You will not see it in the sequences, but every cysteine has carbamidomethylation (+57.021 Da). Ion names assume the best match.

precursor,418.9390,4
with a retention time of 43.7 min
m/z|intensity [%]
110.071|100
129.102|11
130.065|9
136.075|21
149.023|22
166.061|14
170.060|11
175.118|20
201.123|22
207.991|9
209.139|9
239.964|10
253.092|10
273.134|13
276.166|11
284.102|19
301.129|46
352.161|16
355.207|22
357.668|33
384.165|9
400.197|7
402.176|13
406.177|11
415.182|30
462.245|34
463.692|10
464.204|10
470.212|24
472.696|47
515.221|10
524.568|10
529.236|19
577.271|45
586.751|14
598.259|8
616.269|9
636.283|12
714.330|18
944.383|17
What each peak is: 110.071 (immonium H); 136.075 (immonium Y); 175.118 (y1); 253.092 (int DH); 273.134 (int YH-CO); 276.166 (y2); 301.129 (int YH); 352.161 (int HVD); 357.668 (y5++); 384.165 (b3-H2O); 400.197 (int YHV); 402.176 (b3); 406.177 (y6-H2O++); 415.182 (y6++); 462.245 (y3); 463.692 (y7-H2O++); 470.212 (y11+++); 472.696 (y7++); 515.221 (int YHVD); 524.568 (y12+++); 529.236 (y8++); 577.271 (y4); 586.751 (y9++); 598.259 (b5-H2O); 616.269 (b5); 636.283 (y10++); 714.330 (y5); 944.383 (y7)
Candidate peptides:
* TYHVDIN(deam)DHDWTR (confident)
PTMs: deamidation on N7 | Formula: C73H101N21O25 | Monoisotopic mass: 1671.7277 Da | Precursor error: -0.5 ppm | Bonds covered: 12 of 12

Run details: Biological source: Homo sapiens. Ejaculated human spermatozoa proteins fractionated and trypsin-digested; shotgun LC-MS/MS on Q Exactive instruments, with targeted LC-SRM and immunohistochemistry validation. Fragmentation: HCD.